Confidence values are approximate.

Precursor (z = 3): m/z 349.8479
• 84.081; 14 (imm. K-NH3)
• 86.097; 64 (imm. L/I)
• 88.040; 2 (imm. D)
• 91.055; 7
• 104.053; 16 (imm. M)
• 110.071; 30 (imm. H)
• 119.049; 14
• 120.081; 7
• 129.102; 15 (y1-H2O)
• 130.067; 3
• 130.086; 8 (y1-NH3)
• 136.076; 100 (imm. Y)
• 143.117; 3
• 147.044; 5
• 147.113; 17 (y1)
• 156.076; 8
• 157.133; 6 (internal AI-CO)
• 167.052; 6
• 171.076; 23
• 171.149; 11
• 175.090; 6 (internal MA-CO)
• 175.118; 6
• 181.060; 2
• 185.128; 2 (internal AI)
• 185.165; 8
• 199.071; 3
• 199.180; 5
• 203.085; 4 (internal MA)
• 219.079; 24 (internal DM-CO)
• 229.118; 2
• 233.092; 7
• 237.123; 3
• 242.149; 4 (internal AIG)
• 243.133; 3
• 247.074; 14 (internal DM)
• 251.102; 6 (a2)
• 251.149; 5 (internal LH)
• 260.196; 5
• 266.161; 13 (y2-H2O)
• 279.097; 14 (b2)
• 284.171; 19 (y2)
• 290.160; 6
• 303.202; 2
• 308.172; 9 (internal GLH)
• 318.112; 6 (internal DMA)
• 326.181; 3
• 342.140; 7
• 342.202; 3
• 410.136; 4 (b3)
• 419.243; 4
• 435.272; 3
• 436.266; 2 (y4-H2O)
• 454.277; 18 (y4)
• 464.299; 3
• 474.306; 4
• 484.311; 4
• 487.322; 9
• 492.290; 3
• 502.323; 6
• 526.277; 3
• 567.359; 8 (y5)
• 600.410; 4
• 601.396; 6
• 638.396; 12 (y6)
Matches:
#1 YDMAIGLHK	confident
Theoretical neutral mass: 1046.5219 Da
Intensity explained: 69%
Backbone bonds with an ion: 6 of 8
Organism: Dreissena polymorpha

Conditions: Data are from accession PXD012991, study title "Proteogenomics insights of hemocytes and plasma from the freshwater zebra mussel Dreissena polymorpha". The biological source of the sample is Dreissena polymorpha. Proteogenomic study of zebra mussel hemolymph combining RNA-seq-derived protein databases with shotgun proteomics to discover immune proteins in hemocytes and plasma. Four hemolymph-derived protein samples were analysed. The protein sample was treated with trypsin for digestion. Acquired on Q Exactive.